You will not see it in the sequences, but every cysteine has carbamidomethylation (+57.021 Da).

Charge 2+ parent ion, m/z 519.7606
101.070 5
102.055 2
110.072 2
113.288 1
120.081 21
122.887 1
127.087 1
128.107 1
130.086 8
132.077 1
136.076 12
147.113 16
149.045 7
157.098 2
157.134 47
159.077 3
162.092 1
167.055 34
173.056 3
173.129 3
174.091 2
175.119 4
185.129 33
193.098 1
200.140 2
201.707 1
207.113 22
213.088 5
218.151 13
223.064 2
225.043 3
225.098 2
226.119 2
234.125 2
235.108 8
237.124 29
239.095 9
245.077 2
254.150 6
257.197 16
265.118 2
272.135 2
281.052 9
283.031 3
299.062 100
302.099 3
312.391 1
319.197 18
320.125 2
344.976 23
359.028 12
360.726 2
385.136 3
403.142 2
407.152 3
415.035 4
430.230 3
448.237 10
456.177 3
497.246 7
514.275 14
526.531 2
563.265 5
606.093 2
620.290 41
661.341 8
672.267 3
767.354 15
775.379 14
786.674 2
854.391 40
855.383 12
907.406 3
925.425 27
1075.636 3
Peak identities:
ion	m/z
a2+	157.134
y6+	620.290
y8+	854.391
b2+	185.129
y9+	925.425
internal SF-CO	207.113
imm. F	120.081
y3+	319.197
y1+	147.113
y7+	767.354
y2+	218.151
y4+	448.237
y1-NH3+	130.086
internal SF	235.108
b3-H2O+	254.150
y5+	563.265
y4-H2O+	430.230
internal AS	159.077
internal GD	173.056
y9-H2O+	907.406
internal GDE	302.099
y2-H2O+	200.140
internal DE	245.077
internal FGD	320.125
imm. E	102.055
Interpretation: IASFGDETAK, confident, 99%
Modifications: none; From protein: Transport-associated protein (TPE_2365, S6A925); Location: 10-19; Stretches of unproven order: none

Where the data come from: The sample: organism: Treponema pedis; material: cell pellet. Peptides were produced with trypsin as the protease. Tandem mass spectra were obtained on Q Exactive.